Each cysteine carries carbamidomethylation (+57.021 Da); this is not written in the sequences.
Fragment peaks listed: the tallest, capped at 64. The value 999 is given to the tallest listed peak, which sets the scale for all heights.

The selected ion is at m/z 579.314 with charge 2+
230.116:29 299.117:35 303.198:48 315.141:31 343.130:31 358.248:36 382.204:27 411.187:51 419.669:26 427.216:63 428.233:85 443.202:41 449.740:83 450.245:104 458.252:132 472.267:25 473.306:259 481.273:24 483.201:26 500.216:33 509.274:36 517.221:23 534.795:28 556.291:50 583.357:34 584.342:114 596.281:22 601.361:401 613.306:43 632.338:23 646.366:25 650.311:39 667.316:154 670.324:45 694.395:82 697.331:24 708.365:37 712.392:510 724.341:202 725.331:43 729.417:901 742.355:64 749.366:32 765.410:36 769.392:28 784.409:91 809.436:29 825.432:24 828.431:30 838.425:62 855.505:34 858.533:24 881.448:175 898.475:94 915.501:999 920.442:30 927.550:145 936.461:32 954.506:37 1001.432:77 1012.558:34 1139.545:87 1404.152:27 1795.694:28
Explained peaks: y3 at 303.20, y5 at 473.31, y6 at 601.36, y7 at 729.42, y8 at 915.50, y8++ at 458.25, b6 at 742.36, b8 at 954.51, y6-NH3 at 584.34, y7-NH3 at 712.39, y8-NH3 at 898.48, y8-NH3++ at 449.74, b5-H2O at 667.32, b6-H2O at 724.34, b6-NH3 at 725.33, internal WQ at 315.14, internal WQQ at 443.20
Match: ELWQQGLVGK
Confidence in the match: 0.99
Calculated mass: 1156.6241 Da; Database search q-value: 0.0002; Protein: RWD domain-containing protein (PDIGIT_LOCUS805, A0A9W4U3P3); Species: Periconia digitata

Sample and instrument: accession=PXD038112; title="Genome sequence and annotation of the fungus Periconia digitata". Sample origin: Periconia digitata. Sample conditions: strain: Y3 (CNCM I-4278); material: mycelium. The proteins underwent trypsin digestion. Mass spectrometer used: timsTOF Pro.